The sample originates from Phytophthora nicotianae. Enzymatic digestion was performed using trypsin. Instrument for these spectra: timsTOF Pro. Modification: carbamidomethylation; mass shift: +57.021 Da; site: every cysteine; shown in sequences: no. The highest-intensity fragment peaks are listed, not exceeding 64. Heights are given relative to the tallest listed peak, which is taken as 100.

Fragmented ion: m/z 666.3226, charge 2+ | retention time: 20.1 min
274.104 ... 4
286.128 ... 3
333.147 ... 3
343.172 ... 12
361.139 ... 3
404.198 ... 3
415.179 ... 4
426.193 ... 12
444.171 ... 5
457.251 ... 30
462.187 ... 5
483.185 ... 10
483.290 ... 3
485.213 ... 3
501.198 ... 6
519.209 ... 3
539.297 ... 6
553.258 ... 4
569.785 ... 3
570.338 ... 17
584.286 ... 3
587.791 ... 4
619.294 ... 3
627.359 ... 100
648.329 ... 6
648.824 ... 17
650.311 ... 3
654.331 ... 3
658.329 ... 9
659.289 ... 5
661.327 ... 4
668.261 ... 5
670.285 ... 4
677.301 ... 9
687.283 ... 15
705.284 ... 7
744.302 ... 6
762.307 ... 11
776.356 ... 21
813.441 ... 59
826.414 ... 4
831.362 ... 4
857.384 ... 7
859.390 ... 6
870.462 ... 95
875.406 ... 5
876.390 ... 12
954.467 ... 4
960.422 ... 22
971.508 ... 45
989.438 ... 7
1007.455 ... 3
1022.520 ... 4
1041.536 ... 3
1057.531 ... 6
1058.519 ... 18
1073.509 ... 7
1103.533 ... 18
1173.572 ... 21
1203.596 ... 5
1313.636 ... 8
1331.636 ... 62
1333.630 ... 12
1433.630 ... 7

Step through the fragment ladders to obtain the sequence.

Precursor: m/z 666.3226; charge: 2+; neutral mass: 1330.631 Da.

y series (read from the C-terminus; start 19.018, water plus a proton):
y? 457.251: +438.233 = an unread stretch
y? 570.338: +113.087 = L/I
y? 627.359: +57.021 = G
y? 813.441: +186.082 = W
y? 870.462: +57.021 = G
y? 971.508: +101.046 = T
y? 1173.572: +202.064 = possibly A + M, or D + S (order not shown)
From the last y ion to the whole peptide (MH+): 158.07 = possibly A + S, or G + T (order not shown)

b ladder from the N-terminus, baseline proton = 1.007:
b? 274.104: +273.097 = possibly C(+57.02) + L/I, or S + W (order not shown)
b? 361.139: +87.035 = S
b? 462.187: +101.048 = T
b? 519.209: +57.022 = G
b? 705.284: +186.075 = W
b? 762.307: +57.023 = G
b? 989.438: +227.131 = possibly A + R, or L/I + N, or Q + V (order not shown)
MH+ - H2O - last b ion: 324.19 = an unread stretch

Between the cleavages of b 274.104 and y 1173.572, by the precursor mass: 115.03 = D
Between the cleavages of b 989.438 and y 457.251, by the precursor mass: 114.04 = N

Putting the steps together: [158.07]DSTGWGLN[324.19]. This is not a full sequence. L = Leu or Ile.

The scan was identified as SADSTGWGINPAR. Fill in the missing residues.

The gap of 158.07 is SA, calculated 158.069.
The gap of 324.19 is PAR, calculated 324.191.
Whole peptide: calculated 1330.627 Da, measured 1330.631.

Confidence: very high, 99%
Assignments:
457.251 → y4
570.338 → y5 +I
627.359 → y6 +G
813.441 → y7 +W
870.462 → y8 +G
971.508 → y9 +T
1173.572 → y11 +DS
274.104 → b3 +SAD
361.139 → b4 +S
462.187 → b5 +T
519.209 → b6 +G
705.284 → b7 +W
762.307 → b8 +G
989.438 → b10 +IN
444.171 → b5-H2O
501.198 → b6-H2O
687.283 → b7-H2O
744.302 → b8-H2O
857.384 → b9-H2O
1331.636 → precursor